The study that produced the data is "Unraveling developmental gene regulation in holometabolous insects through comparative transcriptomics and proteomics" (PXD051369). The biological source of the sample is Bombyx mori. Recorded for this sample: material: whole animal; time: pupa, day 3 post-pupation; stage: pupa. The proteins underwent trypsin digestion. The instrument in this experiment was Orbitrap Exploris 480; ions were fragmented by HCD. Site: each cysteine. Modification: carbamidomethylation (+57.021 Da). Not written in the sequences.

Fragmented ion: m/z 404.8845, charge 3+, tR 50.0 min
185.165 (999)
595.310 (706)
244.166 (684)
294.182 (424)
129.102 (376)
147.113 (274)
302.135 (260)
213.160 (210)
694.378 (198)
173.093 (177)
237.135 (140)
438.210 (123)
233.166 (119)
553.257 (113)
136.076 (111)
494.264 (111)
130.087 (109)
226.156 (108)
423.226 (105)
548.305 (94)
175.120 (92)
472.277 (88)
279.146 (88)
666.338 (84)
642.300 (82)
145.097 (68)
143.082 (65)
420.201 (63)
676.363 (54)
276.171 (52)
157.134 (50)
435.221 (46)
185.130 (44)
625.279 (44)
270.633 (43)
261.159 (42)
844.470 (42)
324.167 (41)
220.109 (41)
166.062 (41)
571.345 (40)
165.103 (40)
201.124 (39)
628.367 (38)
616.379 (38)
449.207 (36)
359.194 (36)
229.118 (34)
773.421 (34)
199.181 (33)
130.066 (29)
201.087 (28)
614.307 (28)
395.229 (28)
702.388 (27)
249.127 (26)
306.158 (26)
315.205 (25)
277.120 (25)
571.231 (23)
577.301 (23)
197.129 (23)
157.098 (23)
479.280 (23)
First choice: VHSNFGVIDPK
Est. probability: 99%
Modified residues: none
Precursor error: +1.5 ppm
Cleavages seen: 9 of 10
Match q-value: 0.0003
Residues whose order the peaks leave open: V1-H2
Assignments:
| m/z | ion |
|---|---|
| 244.17 | y2 |
| 129.10 | y1-H2O |
| 147.11 | y1 |
| 237.14 | b2 |
| 438.21 | b4 |
| 130.09 | y1-NH3 |
| 226.16 | y2-H2O |
| 472.28 | y4 |
| 642.30 | b6 |
| 420.20 | b4-H2O |
| 625.28 | b6-NH3 |
| 324.17 | b3 |
| 571.35 | y5 |
| 628.37 | y6 |
| 359.19 | y3 |
| 614.31 | a6 |
| 306.16 | b3-H2O |